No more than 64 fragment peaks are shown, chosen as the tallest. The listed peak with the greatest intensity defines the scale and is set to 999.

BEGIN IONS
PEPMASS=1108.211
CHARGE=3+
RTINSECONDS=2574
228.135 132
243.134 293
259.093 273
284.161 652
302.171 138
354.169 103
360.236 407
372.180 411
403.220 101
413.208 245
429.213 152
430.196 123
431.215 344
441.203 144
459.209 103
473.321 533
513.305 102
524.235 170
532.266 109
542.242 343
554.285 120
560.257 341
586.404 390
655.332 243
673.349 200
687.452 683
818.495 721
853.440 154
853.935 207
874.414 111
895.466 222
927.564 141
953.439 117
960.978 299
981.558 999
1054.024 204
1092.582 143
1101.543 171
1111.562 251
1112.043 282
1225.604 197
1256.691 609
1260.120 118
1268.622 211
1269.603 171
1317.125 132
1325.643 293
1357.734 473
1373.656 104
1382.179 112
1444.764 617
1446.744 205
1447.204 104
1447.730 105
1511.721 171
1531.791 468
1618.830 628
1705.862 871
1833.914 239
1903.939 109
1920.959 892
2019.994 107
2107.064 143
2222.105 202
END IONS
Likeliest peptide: TSIEELNSNIDSVSQSSSSTFQYMTLLK[Carbamidomethyl]R
How sure: moderate
Precursor neutral mass: 3321.611 Da
What each peak is: 360.24 y2, 473.32 y3, 586.40 y4, 687.45 y5, 818.50 y6, 981.56 y7, 1256.69 y9, 1357.73 y10, 1444.76 y11, 1531.79 y12, 1618.83 y13, 1705.86 y14, 853.44 y14 2+, 1833.91 y15, 1920.96 y16, 960.98 y16 2+, 2107.06 y18, 1054.02 y18 2+, 2222.11 y19, 1268.62 y22 2+, 1325.64 y23 2+, 1382.18 y24 2+, 302.17 b3, 431.22 b4, 560.26 b5, 673.35 b6, 874.41 b8, 1101.54 b10, 1092.58 y8-NH3, 1903.94 y16-NH3, 1260.12 y22-NH3 2+, 1317.13 y23-NH3 2+, 284.16 b3-H2O, 413.21 b4-H2O, 542.24 b5-H2O, 655.33 b6-H2O, 403.22 a4, 532.27 a5, 228.14 internal LN, 243.13 internal IE, 259.09 internal EE, 354.17 internal IEE-H2O, 372.18 internal IEE, 429.21 internal LNSN, 430.20 internal SNID, 459.21 internal SIEE, 853.94 y14 2+ isotope

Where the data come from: The biological source of the sample is Sus scrofa domesticus. Experimental condition: material: decellularized heart extracellular matrix hydrogel. Proteolysis was carried out with trypsin. The fragmentation method was HCD, and the measurements were made on Q Exactive HF.